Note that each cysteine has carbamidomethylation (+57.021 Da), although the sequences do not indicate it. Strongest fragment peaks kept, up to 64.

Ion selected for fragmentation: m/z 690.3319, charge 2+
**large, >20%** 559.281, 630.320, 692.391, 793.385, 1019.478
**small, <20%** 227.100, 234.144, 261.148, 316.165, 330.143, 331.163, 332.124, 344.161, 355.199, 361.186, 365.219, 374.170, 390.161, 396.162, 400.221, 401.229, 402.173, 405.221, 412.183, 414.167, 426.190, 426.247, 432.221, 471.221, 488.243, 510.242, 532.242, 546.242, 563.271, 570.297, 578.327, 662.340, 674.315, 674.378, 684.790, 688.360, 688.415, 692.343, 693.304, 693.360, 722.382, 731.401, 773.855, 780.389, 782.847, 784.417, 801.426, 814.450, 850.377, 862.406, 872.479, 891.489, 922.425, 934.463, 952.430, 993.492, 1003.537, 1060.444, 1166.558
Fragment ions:
488.24 → y4
559.28 → y5 +A
630.32 → y6 +A
793.39 → y7 +Y
922.43 → y8 +E
1019.48 → y9 +P
510.24 → y9 2+
1166.56 → y10 +F
361.19 → b3 +VNF
374.17 → y3-NH3
471.22 → y4-NH3
344.16 → b3-NH3
532.24 → internal PEYAA
Match: VNFPEYAAPESR, probability 99%
Modifications: none
Precursor error: -1.8 ppm
Intensity explained: 38%
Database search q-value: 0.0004
Neutral mass: 1378.649 Da

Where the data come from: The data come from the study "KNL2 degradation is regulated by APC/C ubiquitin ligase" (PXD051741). The material is from Arabidopsis thaliana. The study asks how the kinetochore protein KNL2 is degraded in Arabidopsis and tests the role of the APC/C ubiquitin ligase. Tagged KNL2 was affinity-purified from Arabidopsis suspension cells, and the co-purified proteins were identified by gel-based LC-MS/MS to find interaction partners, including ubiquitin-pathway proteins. Sample conditions: extract: IgG bead affinity purification, in-gel tryptic digest. Digested with trypsin. Measurements were performed with maXis as the instrument.